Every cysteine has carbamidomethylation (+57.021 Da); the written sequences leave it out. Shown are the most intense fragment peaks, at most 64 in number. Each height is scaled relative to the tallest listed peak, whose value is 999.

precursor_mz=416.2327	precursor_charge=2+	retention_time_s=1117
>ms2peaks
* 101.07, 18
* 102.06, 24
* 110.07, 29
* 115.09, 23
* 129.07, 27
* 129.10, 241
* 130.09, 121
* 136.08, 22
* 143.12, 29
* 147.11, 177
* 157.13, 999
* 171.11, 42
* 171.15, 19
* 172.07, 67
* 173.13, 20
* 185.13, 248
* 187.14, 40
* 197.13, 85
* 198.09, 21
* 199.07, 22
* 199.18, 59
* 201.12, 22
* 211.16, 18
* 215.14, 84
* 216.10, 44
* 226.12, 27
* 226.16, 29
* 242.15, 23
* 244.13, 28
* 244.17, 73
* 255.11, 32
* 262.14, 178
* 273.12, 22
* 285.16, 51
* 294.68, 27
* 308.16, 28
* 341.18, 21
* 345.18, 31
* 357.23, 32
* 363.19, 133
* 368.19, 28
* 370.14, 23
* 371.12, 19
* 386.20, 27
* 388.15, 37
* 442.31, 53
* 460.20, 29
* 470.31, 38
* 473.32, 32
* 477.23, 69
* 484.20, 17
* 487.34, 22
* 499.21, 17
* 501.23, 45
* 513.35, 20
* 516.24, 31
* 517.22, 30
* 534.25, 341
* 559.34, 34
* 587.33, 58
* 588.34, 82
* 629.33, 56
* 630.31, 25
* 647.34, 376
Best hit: ALLGNTDK (very strong)
Modified residues: none | Theoretical neutral mass: 830.4498 Da | Mass error: +1.3 ppm | Intensity explained: 73% | Backbone bonds with an ion: 6 of 7 | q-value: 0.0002 | Protein match: FAST kinase domain-containing protein 4 (Tbrg4, Q91YM4) | Species: Mus musculus | Precursor neutral mass: 830.451 Da | Stretches of unproven order: A1-L2
Fragment ions: 147.11 y1 | 262.14 y2 | 363.19 y3 | 477.23 y4 | 534.25 y5 | 647.34 y6 | 185.13 b2 | 129.10 y1-H2O | 130.09 y1-NH3 | 244.13 y2-H2O | 345.18 y3-H2O | 460.20 y4-NH3 | 516.24 y5-H2O | 517.22 y5-NH3 | 629.33 y6-H2O | 630.31 y6-NH3 | 157.13 a2 | 143.12 int LG-CO | 171.11 int LG | 172.07 int GN | 198.09 int NT-H2O | 216.10 int NT | 255.11 int GNT-H2O | 273.12 int GNT | 285.16 int LGN | 386.20 int LGNT | 388.15 int GNTD

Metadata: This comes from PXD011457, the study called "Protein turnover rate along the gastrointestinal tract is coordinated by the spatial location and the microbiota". Sample organism: Mus musculus. The proteins had been digested by trypsin. Fragmentation method: HCD.